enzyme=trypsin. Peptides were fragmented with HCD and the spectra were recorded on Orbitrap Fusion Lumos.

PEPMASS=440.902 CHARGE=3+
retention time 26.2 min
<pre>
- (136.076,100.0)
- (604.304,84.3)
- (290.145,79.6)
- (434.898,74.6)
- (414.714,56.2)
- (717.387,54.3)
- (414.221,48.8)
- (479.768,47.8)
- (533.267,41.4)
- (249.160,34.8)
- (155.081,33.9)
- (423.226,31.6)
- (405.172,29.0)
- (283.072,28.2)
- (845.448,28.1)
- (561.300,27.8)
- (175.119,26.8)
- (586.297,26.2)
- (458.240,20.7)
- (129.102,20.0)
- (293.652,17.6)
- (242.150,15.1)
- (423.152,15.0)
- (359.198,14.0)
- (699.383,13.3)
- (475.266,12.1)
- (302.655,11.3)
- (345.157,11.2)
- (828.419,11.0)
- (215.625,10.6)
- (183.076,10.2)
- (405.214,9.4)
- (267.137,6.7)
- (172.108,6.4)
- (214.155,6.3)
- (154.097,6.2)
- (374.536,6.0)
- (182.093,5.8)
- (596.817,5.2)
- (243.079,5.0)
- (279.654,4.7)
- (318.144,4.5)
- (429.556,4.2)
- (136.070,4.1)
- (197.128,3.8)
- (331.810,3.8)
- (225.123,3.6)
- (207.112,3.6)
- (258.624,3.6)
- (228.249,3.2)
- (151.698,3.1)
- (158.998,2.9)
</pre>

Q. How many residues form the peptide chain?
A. Its length is 11 residues.

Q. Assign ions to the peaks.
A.
175.119  y1 +R
290.145  y2 +D
405.172  y3 +D
533.267  y4 +K
267.137  y4^2+
302.655  y5^2+ +A
359.198  y6^2+ +L
845.448  y7 +Q
423.226  y7^2+
479.768  y8^2+ +I
561.300  y9^2+ +Y
374.536  y9^3+
596.817  y10^2+ +A
604.304  b5
717.387  b6 +L
258.624  y4-NH3^2+
293.652  y5-H2O^2+
828.419  y7-NH3
414.221  y7-H2O^2+
414.714  y7-NH3^2+
182.093  b2-H2O
183.076  b2-NH3
345.157  b3-H2O
458.240  b4-H2O
586.297  b5-H2O
699.383  b6-H2O
172.108  a2
434.898  prec-H2O^3+
214.155  int(IQ-CO)
242.150  int(IQ)
405.214  int(YIQ)
136.076  imm. Y

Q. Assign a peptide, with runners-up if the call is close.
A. QAYIQLAKDDR
Conf.: 99%
Alternatives: none